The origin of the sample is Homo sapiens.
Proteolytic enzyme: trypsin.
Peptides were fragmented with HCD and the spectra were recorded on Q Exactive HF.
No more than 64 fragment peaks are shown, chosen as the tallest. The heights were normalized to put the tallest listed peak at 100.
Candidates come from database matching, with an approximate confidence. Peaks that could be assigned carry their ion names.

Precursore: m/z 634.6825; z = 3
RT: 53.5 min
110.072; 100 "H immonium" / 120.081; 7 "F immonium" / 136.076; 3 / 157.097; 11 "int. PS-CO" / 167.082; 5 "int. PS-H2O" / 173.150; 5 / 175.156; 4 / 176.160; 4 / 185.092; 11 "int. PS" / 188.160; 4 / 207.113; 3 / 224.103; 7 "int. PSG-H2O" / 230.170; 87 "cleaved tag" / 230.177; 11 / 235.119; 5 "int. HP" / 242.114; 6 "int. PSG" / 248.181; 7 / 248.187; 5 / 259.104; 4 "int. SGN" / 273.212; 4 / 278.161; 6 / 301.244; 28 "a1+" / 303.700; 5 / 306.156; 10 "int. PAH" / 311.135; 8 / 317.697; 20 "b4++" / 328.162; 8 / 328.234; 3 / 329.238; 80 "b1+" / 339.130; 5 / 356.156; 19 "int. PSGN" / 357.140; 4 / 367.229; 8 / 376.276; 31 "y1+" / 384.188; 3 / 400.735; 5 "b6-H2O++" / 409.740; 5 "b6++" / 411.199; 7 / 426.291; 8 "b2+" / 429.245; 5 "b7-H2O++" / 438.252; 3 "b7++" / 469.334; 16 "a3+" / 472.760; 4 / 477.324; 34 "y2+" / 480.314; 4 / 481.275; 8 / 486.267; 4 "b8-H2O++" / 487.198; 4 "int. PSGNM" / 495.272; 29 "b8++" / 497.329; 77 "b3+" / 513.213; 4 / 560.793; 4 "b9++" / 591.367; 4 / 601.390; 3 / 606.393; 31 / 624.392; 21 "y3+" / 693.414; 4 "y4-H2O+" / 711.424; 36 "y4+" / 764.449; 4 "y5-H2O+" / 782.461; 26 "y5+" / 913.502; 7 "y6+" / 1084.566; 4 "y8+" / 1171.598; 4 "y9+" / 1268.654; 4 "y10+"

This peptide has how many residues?
The peptide has 14 residues.

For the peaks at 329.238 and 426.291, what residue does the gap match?
The spacing of 97.053 matches proline (P), whose residue mass is 97.053.

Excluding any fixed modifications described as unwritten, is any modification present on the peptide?
Yes, it has a TMT 6/10/11-plex tag on the N-terminus and a TMT 6/10/11-plex tag on K14.

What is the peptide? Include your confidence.
(+229.16)-VPAHPSGNMASFTK(+229.16) (99%)

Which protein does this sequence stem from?
Retinoic acid receptor RXR-alpha (RXRA, P19793), residues 119 to 132.

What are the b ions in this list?
b1, b2, b3, b4, b6, b7, b8 and b9.